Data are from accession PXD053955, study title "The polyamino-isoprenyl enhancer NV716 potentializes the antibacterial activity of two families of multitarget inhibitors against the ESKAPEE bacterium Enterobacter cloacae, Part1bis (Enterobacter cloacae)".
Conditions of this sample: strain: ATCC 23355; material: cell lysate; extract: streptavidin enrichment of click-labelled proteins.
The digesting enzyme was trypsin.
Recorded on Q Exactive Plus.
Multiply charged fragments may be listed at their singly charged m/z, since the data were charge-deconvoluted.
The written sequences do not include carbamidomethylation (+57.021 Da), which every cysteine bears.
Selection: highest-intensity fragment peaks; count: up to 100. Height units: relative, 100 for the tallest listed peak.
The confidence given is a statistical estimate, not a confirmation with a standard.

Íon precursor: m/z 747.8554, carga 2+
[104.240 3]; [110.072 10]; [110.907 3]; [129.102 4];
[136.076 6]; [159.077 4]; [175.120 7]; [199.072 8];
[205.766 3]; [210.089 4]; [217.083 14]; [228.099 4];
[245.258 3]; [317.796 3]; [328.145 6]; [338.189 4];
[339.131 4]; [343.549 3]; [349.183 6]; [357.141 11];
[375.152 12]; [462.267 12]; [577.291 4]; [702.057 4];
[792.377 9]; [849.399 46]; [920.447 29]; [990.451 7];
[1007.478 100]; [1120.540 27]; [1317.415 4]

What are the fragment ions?
m/z 175.120: y1
m/z 349.183: y3
m/z 462.267: y4
m/z 577.291: y5
m/z 792.377: y7
m/z 849.399: y8
m/z 920.447: y9
m/z 1007.478: y10
m/z 1120.540: y11
m/z 159.077: b2
m/z 375.152: b4
m/z 990.451: y10-17
m/z 228.099: b3-18
m/z 357.141: b4-18
m/z 199.072: int SE-18
m/z 217.083: int SE

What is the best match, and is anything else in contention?
1. GTSEISAGNTDLSSR	confident, 99%